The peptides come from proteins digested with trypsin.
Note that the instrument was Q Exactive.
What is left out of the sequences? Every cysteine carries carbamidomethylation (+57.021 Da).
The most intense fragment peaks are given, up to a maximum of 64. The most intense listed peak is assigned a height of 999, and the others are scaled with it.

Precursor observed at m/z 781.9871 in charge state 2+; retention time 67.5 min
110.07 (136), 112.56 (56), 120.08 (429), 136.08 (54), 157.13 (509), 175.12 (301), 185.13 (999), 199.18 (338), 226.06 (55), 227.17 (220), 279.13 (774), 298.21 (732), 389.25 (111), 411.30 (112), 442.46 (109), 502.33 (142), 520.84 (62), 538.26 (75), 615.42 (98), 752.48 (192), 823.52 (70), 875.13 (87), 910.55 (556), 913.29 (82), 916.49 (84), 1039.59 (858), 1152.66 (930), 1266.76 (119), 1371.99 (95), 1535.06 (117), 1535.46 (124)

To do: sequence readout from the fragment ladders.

For precursor m/z 781.9871 and charge 2+: neutral mass 1561.960 Da.

In the y series, reading runs from the C-terminus and begins at water plus a proton (19.018):
y1 175.12: +156.10 = R
y3 389.25: +214.13 = perhaps L/I + T (order unknown)
y4 502.33: +113.08 = L/I
y5 615.42: +113.09 = L/I
y6 752.48: +137.06 = H
y7 823.52: +71.04 = A
y8 910.55: +87.03 = S
y9 1039.59: +129.04 = E
Subtracting the last y ion from MH+: 523.38 = a gap of unknown composition

b ions, from the N-terminus, starting at a proton (1.007):
b2 185.13: +184.12 = perhaps A + L/I (order unknown)
b3 298.21: +113.08 = L/I
b4 411.30: +113.09 = L/I

The complement of y 1039.59 lies 113.08 from b 411.30: L/I

Sequence with mass gaps: (184.12 Da)LLLESAHLL(214.13 Da)R. L stands for leucine or isoleucine, which have the same mass.

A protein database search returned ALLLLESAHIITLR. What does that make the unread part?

AL accounts for the 184.12 gap (calc. 184.121).
TL accounts for the 214.13 gap (calc. 214.132).
The whole peptide comes to 1561.956 Da, against 1561.960 measured.

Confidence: 0.99
Identified fragments: y1 at 175.12, y3 at 389.25, y4 at 502.33, y5 at 615.42, y6 at 752.48, y7 at 823.52, y8 at 910.55, y9 at 1039.59, b2 at 185.13, b3 at 298.21, b4 at 411.30, a2 at 157.13, internal LL-CO at 199.18, internal LL at 227.17, immonium H at 110.07